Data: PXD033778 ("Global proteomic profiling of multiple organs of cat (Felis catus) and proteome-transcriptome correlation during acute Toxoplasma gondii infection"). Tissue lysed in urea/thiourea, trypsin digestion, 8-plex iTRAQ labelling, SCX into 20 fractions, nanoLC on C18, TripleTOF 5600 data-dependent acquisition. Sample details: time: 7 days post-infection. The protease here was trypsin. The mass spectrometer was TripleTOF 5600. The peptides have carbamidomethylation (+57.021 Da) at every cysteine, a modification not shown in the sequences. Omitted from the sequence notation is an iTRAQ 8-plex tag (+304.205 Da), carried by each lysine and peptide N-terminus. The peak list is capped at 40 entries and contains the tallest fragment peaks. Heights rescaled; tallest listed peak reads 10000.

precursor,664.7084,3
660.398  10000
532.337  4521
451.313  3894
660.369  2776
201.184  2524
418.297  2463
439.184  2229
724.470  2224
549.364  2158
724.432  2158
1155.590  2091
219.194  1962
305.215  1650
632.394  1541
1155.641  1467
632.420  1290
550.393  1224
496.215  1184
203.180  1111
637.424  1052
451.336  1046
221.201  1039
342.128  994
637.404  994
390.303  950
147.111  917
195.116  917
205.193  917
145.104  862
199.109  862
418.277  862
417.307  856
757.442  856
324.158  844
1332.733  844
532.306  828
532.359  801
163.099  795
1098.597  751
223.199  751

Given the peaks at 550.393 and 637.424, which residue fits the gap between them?
The gap is 87.031, which matches serine (S), residue mass 87.032.

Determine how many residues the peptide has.
Residue count: 13.

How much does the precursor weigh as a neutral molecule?
A neutral mass of 1991.103 Da follows from (m/z − 1.00728) × 3.

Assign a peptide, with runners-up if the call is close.
* LNQPPEDGISSVK (prob. 0.99)

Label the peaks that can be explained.
whole tag = 305.215; internal-PPE = 324.158; internal-PED = 342.128; a1 = 390.303; b1 = 418.297; internal-PPED = 439.184; y1 = 451.313; b2 = 532.337; y2 = 550.393; a3 = 632.394; y3 = 637.424; b3 = 660.398; b4 = 757.442; b8 = 1155.590; y10 = 1332.733